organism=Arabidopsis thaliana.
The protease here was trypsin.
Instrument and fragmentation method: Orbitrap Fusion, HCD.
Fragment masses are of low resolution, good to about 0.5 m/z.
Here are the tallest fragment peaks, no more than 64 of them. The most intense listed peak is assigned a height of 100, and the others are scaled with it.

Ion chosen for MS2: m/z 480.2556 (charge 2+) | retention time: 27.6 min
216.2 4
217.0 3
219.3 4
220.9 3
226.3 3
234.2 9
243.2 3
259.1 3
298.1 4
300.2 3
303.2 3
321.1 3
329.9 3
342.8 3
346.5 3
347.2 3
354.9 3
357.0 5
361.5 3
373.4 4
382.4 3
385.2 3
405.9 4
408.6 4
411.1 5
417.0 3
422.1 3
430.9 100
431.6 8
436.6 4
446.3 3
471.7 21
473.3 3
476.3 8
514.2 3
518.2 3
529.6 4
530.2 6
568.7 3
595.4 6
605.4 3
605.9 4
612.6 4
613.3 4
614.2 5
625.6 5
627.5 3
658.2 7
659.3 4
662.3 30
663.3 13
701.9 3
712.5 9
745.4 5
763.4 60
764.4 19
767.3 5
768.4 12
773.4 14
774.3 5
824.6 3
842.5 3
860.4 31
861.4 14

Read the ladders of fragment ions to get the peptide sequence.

Precursor: m/z 480.2556; charge: 2+; neutral mass: 958.497 Da.

Series: y; read from: C-terminus; start: water plus a proton (19.018):
y2 234.2: +215.2 = a gap (could be K/Q + S, or N + T, in either order)
y3 347.2: +113.0 = L/I
y4 476.3: +129.1 = E
y5 605.4: +129.1 = E
y6 662.3: +56.9 = G
y7 763.4: +101.1 = T
y8 860.4: +97.0 = P
Between the last y ion and the whole peptide (MH+): 99.1 = V

From a start of one proton (1.007), the b ions read from the N-terminal end:
b? 298.1: +297.1 = a gap, left open
b? 613.3: +315.2 = a gap (could be E + W, in either order)
From the last b ion to the whole peptide (MH+ - H2O): 328.2 = a gap, left open

Reading, N- to C-terminus: VPTGEEL{215.2} (unresolved stretches are given as masses). Read L as L or I.

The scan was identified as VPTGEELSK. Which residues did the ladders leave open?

SK weighs 215.127, for the gap of 215.2.
Its calculated mass is 958.497 Da, and the precursor gives 958.497.

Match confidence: very strong
Explained peaks:
234.2	y2 +SK
347.2	y3 +L
476.3	y4 +E
605.4	y5 +E
662.3	y6 +G
763.4	y7 +T
860.4	y8 +P
430.9	y8++
298.1	b3 +VPT
613.3	b6 +GEE
745.4	y7-H2O
842.5	y8-H2O
595.4	b6-H2O
663.3	y6 iso1
764.4	y7 iso1
861.4	y8 iso1